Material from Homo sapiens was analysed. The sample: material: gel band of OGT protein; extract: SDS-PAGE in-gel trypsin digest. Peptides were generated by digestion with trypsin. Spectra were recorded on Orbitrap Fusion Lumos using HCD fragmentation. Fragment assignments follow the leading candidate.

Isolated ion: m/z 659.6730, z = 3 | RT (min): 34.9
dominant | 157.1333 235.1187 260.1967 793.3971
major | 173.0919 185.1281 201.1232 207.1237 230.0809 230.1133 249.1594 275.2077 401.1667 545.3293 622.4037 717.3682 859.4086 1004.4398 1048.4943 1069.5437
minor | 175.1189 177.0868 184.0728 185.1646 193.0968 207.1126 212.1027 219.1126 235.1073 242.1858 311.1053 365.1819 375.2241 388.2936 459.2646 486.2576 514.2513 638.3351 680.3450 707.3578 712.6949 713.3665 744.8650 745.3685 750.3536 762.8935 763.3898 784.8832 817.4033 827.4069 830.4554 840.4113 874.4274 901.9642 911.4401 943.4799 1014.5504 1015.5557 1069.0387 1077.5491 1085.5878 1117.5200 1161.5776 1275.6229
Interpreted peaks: y2-18 242.1858; y2 260.1967; y3 375.2241; parent-64^3 638.3351; b14^2 859.4086; b8 1004.4398; y9-17 1085.5878; b9 1117.5200
Candidate: RISEMEEELKM[Oxidation]LPDLK
Match confidence: probable, 90%
Modifications: oxidation on M11 | Molecular formula: C84H145N21O29S2 | Mass error: +0.7 ppm | Intensity explained: 14% | Bond coverage: 4 of 15 | Protein match: Protein phosphatase 1 regulatory subunit 12A (PPP1R12A, O14974) | Position in protein: 993-1008 | Taxon: Homo sapiens | Residues the ladder does not order: R1-E8, K10-P13, L15-K16
Likely co-fragmented peptide: TAGYPNVNIHNFTTSWR/3 at m/z 659.99, with b2 173.0919; y1 175.1189; b3 230.1133; y7 911.4401; y8 1048.4943; y9 1161.5776; y10 1275.6229